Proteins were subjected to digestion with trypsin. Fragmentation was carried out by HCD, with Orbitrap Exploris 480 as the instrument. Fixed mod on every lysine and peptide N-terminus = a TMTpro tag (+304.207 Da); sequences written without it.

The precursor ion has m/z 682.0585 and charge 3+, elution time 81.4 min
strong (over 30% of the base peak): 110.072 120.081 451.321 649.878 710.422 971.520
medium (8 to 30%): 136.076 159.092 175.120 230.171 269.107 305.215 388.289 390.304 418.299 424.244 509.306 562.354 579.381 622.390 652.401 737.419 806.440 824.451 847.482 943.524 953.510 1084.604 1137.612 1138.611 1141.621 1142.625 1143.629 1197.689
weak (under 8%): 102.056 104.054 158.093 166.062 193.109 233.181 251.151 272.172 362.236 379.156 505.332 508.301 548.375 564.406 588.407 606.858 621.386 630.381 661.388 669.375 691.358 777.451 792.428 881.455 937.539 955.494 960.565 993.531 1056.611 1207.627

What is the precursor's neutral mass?
With 1.00728 as the proton mass, (m/z − 1.00728) × 3 = 2043.154 Da.

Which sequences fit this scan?
  GFIDSFLIHMQK (99%)

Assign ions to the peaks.
110.072 (immonium H), 120.081 (immonium F), 971.520 (b6), 451.321 (y1), 710.422 (y3), 824.451 (b5), 1084.604 (b7), 737.419 (b4), 579.381 (y2), 806.440 (b5-H2O), 305.215 (intact tag), 509.306 (b2), 847.482 (y4), 943.524 (a6), 562.354 (y2-NH3), 424.244 (y4++), 622.390 (b3), 269.107 (int(HM)), 1197.689 (b8), 953.510 (b6-H2O), 251.151 (int(IH)), 1056.611 (a7), 960.565 (y5), 362.236 (b1), 104.054 (immonium M)

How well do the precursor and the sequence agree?
The error is +3.1 ppm relative to the theoretical m/z of 682.0564.